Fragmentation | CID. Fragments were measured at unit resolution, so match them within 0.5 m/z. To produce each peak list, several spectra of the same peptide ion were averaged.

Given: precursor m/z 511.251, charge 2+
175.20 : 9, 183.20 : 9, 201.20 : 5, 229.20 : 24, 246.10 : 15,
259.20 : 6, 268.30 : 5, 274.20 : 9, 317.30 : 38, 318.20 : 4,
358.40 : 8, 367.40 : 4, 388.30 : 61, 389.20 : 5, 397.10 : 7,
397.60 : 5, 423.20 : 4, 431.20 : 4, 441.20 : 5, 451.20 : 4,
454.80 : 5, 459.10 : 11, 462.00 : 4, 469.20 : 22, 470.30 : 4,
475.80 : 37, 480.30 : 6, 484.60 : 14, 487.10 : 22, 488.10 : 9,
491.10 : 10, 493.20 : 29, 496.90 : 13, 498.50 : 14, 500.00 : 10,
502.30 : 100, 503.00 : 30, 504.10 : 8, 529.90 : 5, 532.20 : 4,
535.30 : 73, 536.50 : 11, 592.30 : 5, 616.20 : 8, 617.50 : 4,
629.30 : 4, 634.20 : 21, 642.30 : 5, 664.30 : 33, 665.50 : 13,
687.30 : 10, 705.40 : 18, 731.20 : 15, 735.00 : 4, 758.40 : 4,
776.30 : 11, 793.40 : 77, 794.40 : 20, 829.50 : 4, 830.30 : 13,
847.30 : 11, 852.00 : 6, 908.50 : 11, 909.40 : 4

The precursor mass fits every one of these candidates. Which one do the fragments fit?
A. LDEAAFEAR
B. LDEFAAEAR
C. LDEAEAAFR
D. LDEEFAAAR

The answer is LDEEFAAAR, option D.

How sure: confident
Annotated peaks: 175.20 y1, 201.20 a2, 229.20 b2, 246.10 y2, 268.30 y5++, 317.30 y3, 358.40 b3, 388.30 y4, 389.20 y4 isotope, 454.80 y8++, 469.20 b4-H2O, 470.30 b4-H2O isotope, 487.10 b4, 488.10 b4 isotope, 502.30 prec-H2O++, 535.30 y5, 616.20 b5-H2O, 634.20 b5, 664.30 y6, 687.30 b6-H2O, 705.40 b6, 758.40 b7-H2O, 776.30 b7, 793.40 y7, 794.40 y7 isotope, 829.50 b8-H2O, 847.30 b8, 908.50 y8, 909.40 y8 isotope